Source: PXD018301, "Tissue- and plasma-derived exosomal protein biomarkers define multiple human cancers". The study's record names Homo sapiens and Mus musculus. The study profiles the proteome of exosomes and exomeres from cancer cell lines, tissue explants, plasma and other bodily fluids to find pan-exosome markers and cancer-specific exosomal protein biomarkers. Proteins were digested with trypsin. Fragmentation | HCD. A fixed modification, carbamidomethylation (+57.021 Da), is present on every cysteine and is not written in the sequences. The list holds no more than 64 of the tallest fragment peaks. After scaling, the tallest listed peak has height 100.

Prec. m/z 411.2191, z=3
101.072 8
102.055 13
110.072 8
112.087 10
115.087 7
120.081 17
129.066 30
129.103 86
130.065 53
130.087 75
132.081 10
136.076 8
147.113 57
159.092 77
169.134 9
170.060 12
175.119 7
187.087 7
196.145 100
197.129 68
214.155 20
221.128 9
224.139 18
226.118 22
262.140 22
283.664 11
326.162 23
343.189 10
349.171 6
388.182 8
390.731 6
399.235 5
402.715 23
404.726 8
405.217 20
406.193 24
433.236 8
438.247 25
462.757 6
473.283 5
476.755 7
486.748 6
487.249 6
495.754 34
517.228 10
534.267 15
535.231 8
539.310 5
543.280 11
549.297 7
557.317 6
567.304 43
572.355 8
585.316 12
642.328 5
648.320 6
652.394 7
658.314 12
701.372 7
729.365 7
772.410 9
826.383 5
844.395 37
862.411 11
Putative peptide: QIWRIEGSDK (99%)
Elemental formula: C54H86N16O17 | Precursor error: -0.2 ppm | Share of listed intensity explained: 54% | Backbone bonds with an ion: 8 of 9 | From protein: Gelsolin (GSN, Q3SX14) | Position in protein: 397-406 | Precursor neutral mass: 1230.635 Da
Fragment annotation: 101.072 = a1, 102.055 = immonium E, 112.087 = immonium R-NH3, 129.103 = y1-H2O, 130.087 = y1-NH3, 147.113 = y1, 159.092 = immonium W, 214.155 = a2, 224.139 = b2-H2O, 262.140 = y2, 283.664 = b4-H2O++, 343.189 = internal-WR, 349.171 = y3, 388.182 = y4-H2O, 399.235 = internal-RIE, 402.715 = y7++, 404.726 = b6-H2O++, 405.217 = precursor-H2O+++, 406.193 = y4, 433.236 = b7-H2O++, 476.755 = b8-H2O++, 486.748 = y8-H2O++, 487.249 = y8-H2O++ iso1, 495.754 = y8++, 517.228 = y5-H2O, 534.267 = b9-H2O++, 535.231 = y5, 567.304 = b4-NH3, 585.316 = internal-WRIE, 648.320 = y6